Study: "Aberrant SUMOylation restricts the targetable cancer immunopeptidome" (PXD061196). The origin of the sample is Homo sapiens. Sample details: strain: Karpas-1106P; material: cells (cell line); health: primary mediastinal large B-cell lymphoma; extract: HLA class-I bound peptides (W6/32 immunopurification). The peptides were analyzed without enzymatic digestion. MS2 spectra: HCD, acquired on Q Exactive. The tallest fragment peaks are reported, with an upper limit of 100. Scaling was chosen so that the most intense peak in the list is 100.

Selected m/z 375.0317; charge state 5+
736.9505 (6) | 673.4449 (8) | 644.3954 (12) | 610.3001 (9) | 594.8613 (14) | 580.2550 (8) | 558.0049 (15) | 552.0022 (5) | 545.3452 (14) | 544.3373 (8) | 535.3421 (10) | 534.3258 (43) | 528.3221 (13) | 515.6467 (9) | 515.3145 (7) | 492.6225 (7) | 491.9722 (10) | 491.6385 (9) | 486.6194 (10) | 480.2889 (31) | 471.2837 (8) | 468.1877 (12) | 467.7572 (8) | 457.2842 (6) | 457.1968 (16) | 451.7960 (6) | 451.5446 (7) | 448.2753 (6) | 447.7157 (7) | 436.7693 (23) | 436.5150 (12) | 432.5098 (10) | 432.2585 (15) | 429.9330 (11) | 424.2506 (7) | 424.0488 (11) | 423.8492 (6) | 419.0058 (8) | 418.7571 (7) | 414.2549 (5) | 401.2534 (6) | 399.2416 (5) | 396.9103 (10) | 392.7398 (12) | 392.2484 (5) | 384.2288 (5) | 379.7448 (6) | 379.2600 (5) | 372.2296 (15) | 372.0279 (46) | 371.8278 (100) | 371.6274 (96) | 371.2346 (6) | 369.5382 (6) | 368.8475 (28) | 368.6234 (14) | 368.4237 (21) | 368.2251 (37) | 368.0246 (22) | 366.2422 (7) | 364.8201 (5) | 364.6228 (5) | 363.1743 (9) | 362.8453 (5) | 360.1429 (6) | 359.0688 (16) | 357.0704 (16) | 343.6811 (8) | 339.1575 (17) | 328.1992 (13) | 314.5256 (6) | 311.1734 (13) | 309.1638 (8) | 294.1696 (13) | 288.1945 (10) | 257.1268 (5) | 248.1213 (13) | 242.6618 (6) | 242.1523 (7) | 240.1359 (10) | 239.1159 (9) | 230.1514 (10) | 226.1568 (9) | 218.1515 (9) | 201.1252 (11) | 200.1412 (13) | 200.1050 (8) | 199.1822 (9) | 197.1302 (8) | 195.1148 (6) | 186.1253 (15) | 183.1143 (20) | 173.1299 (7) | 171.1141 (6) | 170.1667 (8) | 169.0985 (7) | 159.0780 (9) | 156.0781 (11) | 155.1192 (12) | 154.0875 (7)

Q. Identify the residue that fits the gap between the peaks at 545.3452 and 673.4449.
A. The gap comes to 128.0997. The residue that fits is lysine (K), residue mass 128.0950.

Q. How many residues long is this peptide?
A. Its length is 19 residues.

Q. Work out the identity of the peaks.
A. {"183.11": "b2-NH3", "200.11": "internal-AAG", "200.14": "b2", "201.13": "y2-NH3", "218.15": "y2", "257.13": "internal-AGAG", "311.17": "b4-NH3", "328.20": "b4", "371.63": "precursor-NH3(5+)", "371.83": "precursor-NH3(5+) iso1", "372.03": "precursor-NH3(5+) iso2", "372.23": "precursor-NH3(5+) iso3", "384.23": "b9-NH3(2+)", "392.74": "b9(2+)", "396.91": "y11(3+)", "399.24": "b5", "401.25": "y7(2+)", "429.93": "y12(3+)", "436.77": "y8(2+)", "448.28": "b10-NH3(2+)", "457.28": "y4-NH3", "471.28": "y9-H2O(2+)", "480.29": "y9(2+)", "491.64": "y14(3+)", "491.97": "y14(3+) iso1", "515.31": "y15(3+)", "515.65": "y15(3+) iso1", "528.32": "y5-NH3", "534.33": "y16(3+)", "544.34": "y10(2+)", "545.35": "y5", "552.00": "b17(3+)", "558.00": "y17(3+)", "594.86": "y11(2+)", "644.40": "y12(2+)", "673.44": "y6", "736.95": "y14(2+)"}

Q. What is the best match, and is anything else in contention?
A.
* KAAGAGKVTKSAQKAQKAK (confident)

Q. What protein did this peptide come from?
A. Elongation factor 1-alpha 1 (EEF1A1, P68104), residues 444 to 462; the same sequence is also encoded elsewhere (other genes: 1).

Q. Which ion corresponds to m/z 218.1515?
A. m/z 218.1515 is y2: the last 2 residues (AK), charge 1+.

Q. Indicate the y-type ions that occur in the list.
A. y2, y5, y6, y7, y8, y9, y10, y11, y12, y14, y15, y16 and y17.